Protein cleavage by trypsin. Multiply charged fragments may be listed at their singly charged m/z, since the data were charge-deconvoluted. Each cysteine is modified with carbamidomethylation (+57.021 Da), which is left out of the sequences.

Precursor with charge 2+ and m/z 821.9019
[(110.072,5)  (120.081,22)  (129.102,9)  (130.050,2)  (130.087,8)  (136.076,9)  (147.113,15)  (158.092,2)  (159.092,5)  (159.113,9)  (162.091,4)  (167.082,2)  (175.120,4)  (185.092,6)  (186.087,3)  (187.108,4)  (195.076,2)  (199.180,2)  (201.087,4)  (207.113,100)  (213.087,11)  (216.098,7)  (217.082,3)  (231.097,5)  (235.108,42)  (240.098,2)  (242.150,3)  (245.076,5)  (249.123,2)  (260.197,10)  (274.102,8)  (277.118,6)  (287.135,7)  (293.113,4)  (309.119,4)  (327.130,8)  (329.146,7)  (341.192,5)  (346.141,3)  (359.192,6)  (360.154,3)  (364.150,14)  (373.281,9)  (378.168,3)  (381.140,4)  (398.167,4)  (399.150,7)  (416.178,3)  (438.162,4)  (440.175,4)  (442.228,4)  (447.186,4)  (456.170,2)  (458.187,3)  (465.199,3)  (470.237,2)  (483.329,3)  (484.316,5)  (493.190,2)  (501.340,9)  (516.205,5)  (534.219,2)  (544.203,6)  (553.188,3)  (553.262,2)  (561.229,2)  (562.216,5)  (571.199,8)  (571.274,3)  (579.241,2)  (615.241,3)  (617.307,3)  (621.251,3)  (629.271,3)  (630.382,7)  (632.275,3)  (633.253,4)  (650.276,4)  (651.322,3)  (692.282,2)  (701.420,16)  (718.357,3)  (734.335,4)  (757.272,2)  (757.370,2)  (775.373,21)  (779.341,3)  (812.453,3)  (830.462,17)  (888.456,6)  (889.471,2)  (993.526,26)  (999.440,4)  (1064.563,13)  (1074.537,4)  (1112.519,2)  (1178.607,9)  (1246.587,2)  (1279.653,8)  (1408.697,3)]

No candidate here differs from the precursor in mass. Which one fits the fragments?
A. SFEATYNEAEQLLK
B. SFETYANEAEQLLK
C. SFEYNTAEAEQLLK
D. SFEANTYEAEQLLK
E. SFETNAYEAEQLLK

SFETNAYEAEQLLK, labeled E.

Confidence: very strong, 99%
Peak labels:
- 147.11: y1
- 260.20: y2
- 373.28: y3
- 501.34: y4
- 630.38: y5
- 701.42: y6
- 830.46: y7
- 993.53: y8
- 1064.56: y9
- 1178.61: y10
- 1279.65: y11
- 1408.70: y12
- 235.11: b2
- 364.15: b3
- 465.20: b4
- 579.24: b5
- 650.28: b6
- 129.10: y1-H2O
- 130.09: y1-NH3
- 483.33: y4-H2O
- 484.32: y4-NH3
- 812.45: y7-H2O
- 346.14: b3-H2O
- 447.19: b4-H2O
- 561.23: b5-H2O
- 562.22: b5-NH3
- 633.25: b6-NH3
- 207.11: a2
- 158.09: int NA-CO
- 186.09: int NA
- 201.09: int EA
- 213.09: int ET-H2O
- 216.10: int TN
- 231.10: int ET
- 242.15: int QL
- 249.12: int FE-CO
- 277.12: int FE
- 287.14: int TNA
- 293.11: int YE
- 329.15: int AEQ
- 360.15: int FET-H2O
- 378.17: int FET
- 416.18: int ETNA
- 442.23: int AEQL
- 458.19: int EAEQ
- 493.19: int YEAE
- 120.08: immonium F
- 136.08: immonium Y